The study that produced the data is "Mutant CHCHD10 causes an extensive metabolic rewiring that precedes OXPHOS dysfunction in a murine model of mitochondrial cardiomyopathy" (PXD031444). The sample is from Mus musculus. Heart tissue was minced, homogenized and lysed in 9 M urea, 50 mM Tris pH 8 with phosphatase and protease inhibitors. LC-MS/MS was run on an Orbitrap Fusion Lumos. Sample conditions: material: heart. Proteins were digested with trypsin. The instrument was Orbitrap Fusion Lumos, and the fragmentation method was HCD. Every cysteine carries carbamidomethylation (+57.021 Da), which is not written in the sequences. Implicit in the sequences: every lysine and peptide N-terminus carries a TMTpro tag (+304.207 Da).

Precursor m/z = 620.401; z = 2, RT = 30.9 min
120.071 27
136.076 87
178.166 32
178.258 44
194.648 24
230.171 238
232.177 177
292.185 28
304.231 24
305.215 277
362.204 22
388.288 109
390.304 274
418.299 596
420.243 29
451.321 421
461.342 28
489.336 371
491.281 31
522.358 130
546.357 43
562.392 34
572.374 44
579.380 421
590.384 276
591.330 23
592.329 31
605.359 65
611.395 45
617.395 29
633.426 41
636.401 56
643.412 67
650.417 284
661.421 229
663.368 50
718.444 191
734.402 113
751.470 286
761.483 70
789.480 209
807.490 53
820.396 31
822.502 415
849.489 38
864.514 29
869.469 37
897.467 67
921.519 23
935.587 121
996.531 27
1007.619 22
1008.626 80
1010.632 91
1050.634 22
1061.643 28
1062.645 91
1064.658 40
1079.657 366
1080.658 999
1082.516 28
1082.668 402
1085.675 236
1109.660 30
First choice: LATAGAK - 0.99
Modifications: only the fixed ones | Molecular formula: C43[13C]14H100N10[15N]4O15 | Calculated mass: 1238.7844 Da | Cleavages seen: 6 of 6 | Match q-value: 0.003 | Protein: Aconitate hydratase, mitochondrial (Aco2, Q99KI0) | Taxon: Mus musculus | Neutral mass: 1238.787 Da | Stretches of unproven order: none
Marked peaks:
  418.299 b1
  579.380 y3
  451.321 y1
  822.502 y6
  489.336 b2
  751.470 y5
  650.417 y4
  305.215 whole tag
  590.384 b3
  390.304 a1
  661.421 b4
  789.480 b6
  718.444 b5
  522.358 y2
  761.483 a6
  643.412 b4-H2O
  611.395 precursor-H2O 2+
  572.374 b3-H2O
  633.426 a4
  562.392 a3
  461.342 a2